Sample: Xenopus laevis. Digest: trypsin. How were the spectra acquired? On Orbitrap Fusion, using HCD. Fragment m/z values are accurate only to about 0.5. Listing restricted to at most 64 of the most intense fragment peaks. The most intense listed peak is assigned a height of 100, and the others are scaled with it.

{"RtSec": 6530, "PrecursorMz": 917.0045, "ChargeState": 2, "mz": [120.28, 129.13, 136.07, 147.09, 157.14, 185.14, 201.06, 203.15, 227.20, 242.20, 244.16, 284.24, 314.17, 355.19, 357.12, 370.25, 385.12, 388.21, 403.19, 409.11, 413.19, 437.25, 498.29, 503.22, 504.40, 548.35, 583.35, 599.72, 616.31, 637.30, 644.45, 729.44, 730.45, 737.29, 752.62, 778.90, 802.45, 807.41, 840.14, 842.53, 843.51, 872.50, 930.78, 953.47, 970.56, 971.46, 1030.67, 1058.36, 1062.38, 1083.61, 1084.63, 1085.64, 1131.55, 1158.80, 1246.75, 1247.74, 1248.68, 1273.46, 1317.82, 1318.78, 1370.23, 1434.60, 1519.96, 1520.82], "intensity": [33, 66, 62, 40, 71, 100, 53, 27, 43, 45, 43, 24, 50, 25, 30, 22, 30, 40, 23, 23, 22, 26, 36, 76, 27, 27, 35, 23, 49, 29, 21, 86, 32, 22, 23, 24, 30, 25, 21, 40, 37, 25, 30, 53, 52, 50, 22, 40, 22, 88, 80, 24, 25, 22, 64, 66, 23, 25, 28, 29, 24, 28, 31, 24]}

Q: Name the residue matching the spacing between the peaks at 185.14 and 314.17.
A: The gap amounts to 129.03; the matching residue is glutamate (E) at residue mass 129.04.

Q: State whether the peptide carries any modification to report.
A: Nope.

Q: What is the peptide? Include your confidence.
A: LAESDAYLQILIDQIK [confident, 99%]

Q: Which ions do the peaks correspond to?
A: 147.09 (y1+ +K), 388.21 (y3+ +QI), 503.22 (y4+ +D), 616.31 (y5+ +I), 729.44 (y6+ +L), 842.53 (y7+ +I), 970.56 (y8+ +Q), 1083.61 (y9+ +L), 1246.75 (y10+ +Y), 1317.82 (y11+ +A), 1519.96 (y13+ +SD), 185.14 (b2+ +LA), 314.17 (b3+ +E), 129.13 (y1-H2O+), 242.20 (y2-H2O+), 370.25 (y3-H2O+), 498.29 (b5-H2O+), 157.14 (a2+), 136.07 (immonium Y), 504.40 (y4+ M+1), 730.45 (y6+ M+1), 1520.82 (y13+ M+1)

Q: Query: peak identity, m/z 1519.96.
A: m/z 1519.96 = y13+; the last 13 residues (SDAYLQILIDQIK), charge 1+.

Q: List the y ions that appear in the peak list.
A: y1, y3, y4, y5, y6, y7, y8, y9, y10, y11 and y13.

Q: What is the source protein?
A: Oxysterol-binding protein (osbpl9.S, A0A8J1KJB1), residues 137 to 152; it is shared, with other genes numbering 5.

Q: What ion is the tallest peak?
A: m/z 185.14 = b2+; the first 2 residues (LA), charge 1+.